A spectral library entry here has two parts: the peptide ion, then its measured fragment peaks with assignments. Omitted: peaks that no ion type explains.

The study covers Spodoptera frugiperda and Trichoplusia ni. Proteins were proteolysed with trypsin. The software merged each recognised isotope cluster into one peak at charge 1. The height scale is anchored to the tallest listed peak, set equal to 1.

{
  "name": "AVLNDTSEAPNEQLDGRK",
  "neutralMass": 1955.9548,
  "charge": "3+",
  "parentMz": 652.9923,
  "msms": [[129.102, 0.032, "y_1-18"], [143.118, 0.497, "a_2"], [171.113, 0.353, "b_2"], [343.162, 0.075, "internal-LND"], [360.237, 0.156, "y_3"], [475.266, 0.072, "y_4"], [480.242, 0.052, "y_8(2+)"], [564.291, 0.162, "y_10(2+)"], [663.317, 0.220, "y_12-18(2+)"], [672.335, 0.180, "y_12(2+)"], [837.393, 0.091, "y_15(2+)"], [1039.536, 0.088, "y_9-17"], [1056.547, 1.000, "y_9"], [1127.582, 0.280, "y_10"], [1343.641, 0.055, "y_12"], [1444.713, 0.143, "y_13"]]
}
P(correct): 0.99

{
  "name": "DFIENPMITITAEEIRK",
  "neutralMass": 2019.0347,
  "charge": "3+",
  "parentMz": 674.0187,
  "msms": [[120.081, 0.198, "imm. F"], [147.113, 0.056, "y_1"], [215.139, 0.246, "internal-IT"], [217.136, 0.180, "internal-MI-28"], [229.101, 0.140, "internal-PM"], [235.108, 0.768, "a_2"], [243.136, 0.171, "internal-IE"], [244.094, 0.052, "internal-EN"], [245.130, 0.131, "internal-MI"], [263.103, 0.479, "b_2"], [343.142, 0.048, "internal-NPM"], [443.232, 0.104, "internal-PMIT"], [745.425, 0.170, "y_6"], [814.429, 0.059, "y_14-17(2+)"], [846.466, 0.510, "y_7"], [959.550, 0.240, "y_8"], [1060.600, 1.000, "y_9"], [1173.688, 0.453, "y_10"], [1401.779, 0.911, "y_12"], [1515.819, 0.102, "y_13"]]
}
P(correct): 0.99